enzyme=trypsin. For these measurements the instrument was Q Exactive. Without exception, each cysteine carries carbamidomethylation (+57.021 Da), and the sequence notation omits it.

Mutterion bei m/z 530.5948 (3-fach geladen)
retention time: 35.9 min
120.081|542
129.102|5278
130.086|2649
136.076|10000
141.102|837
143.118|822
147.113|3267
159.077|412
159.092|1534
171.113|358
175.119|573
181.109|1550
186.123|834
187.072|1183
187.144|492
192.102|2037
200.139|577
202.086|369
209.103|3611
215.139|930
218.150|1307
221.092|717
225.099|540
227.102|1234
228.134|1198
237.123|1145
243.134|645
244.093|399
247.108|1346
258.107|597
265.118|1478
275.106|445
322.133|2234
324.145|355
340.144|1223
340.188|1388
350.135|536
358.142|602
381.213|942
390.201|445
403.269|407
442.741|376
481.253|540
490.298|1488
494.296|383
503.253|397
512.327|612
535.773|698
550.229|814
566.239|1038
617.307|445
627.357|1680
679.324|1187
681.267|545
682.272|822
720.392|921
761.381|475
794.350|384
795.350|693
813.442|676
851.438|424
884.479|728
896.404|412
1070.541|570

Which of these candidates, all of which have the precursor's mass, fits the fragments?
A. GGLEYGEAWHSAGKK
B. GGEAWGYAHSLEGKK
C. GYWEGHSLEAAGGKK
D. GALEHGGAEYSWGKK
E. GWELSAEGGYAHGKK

Option A.

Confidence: 99%
What each peak is: {"y(1)-H2O": 129.102, "y(1)-NH3": 130.086, "imm(Y)": 136.076, "y(1)": 147.113, "imm(W)": 159.092, "a(3)": 200.139, "b(3)": 228.134, "int(GEA)": 258.107, "int(EYG)": 350.135, "y(4)": 403.269, "y(8)++": 442.741, "y(5)": 490.298, "y(10)++": 535.773, "y(11)++": 617.307, "y(6)": 627.357, "y(7)": 813.442, "y(8)": 884.479, "y(10)": 1070.541}
Probable co-eluting peptide: YTLMCNEK [z=2] - b(2) 265.118, y(3) 390.201, y(4) 550.229, y(5) 681.267, y(6) 794.350